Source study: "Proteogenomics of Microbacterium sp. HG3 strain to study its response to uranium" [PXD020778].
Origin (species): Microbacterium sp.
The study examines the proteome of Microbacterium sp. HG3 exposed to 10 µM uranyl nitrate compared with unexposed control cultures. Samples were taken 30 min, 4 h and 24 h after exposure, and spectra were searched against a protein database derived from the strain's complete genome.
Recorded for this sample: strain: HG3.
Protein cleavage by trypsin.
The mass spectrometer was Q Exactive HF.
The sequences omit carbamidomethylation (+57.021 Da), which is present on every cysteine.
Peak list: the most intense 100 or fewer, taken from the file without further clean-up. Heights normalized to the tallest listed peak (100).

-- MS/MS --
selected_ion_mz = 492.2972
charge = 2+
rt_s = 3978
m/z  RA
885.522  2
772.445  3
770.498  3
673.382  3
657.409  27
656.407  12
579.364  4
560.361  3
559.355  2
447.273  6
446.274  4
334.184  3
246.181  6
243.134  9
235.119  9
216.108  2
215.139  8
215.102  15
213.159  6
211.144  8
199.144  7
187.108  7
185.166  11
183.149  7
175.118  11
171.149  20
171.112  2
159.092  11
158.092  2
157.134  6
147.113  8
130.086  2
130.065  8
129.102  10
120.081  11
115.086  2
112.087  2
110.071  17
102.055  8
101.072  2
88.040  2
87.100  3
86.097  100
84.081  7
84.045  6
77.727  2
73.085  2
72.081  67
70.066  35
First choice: VDLPLTIGR
Reliability: secure
Lower-ranked matches: none
Calculated monoisotopic mass: 982.5811 Da
Matched intensity: 57%
Stretches of unproven order: V1-D2, T6-G8
Fragment assignments: P immonium = 70.066; V immonium = 72.081; V immonium 13C = 73.085; L/I immonium = 86.097; L/I immonium 13C = 87.100; D immonium = 88.040; R-NH3 immonium = 112.087; y1-NH3 = 158.092; IG internal = 171.112; y1 = 175.118; LP-CO internal = 183.149; a2 = 187.108; LP internal = 211.144; b2 = 215.102; LT internal = 215.139; b2 13C = 216.108; y4 = 446.274; y5 = 559.355; y6 = 656.407